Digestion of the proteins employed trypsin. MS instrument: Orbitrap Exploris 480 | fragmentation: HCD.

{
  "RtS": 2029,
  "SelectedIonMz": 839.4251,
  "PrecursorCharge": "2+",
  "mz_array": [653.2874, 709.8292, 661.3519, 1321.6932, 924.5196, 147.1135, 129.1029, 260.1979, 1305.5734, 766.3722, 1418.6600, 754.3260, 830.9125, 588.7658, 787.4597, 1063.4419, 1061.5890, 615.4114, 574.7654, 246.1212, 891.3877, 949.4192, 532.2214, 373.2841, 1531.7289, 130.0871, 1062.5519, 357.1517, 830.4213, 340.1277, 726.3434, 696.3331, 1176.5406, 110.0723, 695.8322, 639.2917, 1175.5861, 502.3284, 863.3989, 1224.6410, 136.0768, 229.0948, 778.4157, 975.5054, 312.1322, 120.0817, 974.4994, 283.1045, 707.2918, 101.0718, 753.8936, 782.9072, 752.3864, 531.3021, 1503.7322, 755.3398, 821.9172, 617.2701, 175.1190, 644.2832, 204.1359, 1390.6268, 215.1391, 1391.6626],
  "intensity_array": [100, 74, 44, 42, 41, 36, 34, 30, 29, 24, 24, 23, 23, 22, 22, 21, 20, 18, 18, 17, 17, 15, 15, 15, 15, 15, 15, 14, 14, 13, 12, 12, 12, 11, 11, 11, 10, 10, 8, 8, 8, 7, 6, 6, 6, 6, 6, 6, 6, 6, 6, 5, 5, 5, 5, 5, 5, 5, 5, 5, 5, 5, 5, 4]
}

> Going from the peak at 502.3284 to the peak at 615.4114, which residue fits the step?
The distance between the peaks is 113.0830, which fits the residue mass of leucine or isoleucine (L/I), 113.0841.

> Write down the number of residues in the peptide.
Residues: 16.

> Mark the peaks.
mz,ion
653.2874,b13^2
709.8292,b14^2
661.3519,y11^2
1321.6932,y11
924.5196,y8
147.1135,y1
129.1029,y1-H2O
260.1979,y2
1305.5734,b13
766.3722,b15^2
1418.6600,b14
754.3260,b8
830.9125,precursor-NH3^2
588.7658,b12^2
787.4597,y7
1063.4419,b11
1061.5890,y9
615.4114,y5
891.3877,b9
532.2214,b11^2
373.2841,y3
1531.7289,b15
130.0871,y1-NH3
357.1517,b5
830.4213,precursor-H2O^2
340.1277,b5-NH3
1176.5406,b12
110.0723,H immonium
502.3284,y4
863.3989,a9
1224.6410,y10
136.0768,Y immonium
229.0948,b4
707.2918,int. PYHHGD
101.0718,Q immonium
753.8936,y13^2
1503.7322,a15
617.2701,b7
644.2832,b13-H2O^2

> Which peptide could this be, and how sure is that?
* GGGGQPYHHGDIELLK (confidence 0.99)

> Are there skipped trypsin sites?
Count: 0.

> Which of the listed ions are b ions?
b4, b5, b7, b8, b9, b11, b12, b13, b14 and b15.